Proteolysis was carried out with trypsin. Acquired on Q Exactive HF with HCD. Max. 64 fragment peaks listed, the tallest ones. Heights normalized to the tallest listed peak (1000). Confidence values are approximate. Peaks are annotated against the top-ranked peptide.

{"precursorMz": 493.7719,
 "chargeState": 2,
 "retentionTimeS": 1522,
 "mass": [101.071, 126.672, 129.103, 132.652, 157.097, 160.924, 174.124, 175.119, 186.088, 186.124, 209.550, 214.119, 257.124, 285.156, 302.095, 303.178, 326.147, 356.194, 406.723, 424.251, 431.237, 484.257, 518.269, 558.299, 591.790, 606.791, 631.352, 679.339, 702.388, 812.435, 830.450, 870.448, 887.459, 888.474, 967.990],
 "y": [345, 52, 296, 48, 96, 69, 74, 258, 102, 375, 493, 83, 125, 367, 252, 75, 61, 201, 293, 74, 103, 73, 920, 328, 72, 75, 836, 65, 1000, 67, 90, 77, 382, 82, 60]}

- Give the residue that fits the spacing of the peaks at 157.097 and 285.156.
  The peaks are 128.059 apart, matching glutamine (Q) with residue mass 128.059.

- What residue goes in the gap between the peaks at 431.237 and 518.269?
  The difference is 87.032, which corresponds to serine (S), residue mass 87.032.

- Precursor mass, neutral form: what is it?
  Multiplying (m/z − 1.00728) by 2 gives a neutral mass of 985.529 Da.

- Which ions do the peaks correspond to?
  175.119 [y1+], 303.178 [y2+], 431.237 [y3+], 518.269 [y4+], 631.352 [y5+], 702.388 [y6+], 830.450 [y7+], 157.097 [b2+], 285.156 [b3+], 356.194 [b4+], 406.723 [y7-H2O++], 870.448 [y8-NH3+], 129.103 [a2+], 186.088 [int(GQ)], 257.124 [int(QQ)], 101.071 [Q immonium]

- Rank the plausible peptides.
  VGQALSQQR (confidence 99%)

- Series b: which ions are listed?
  b2, b3 and b4.

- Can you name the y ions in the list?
  y1, y2, y3, y4, y5, y6 and y7.

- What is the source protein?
  LacI family transcriptional regulator (BSQ50_08975, A0A3Q8CFU7, Liquorilactobacillus nagelii), residues 50 to 58; it is shared, with other genes numbering 1.

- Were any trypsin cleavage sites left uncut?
  Missed cleavages: none.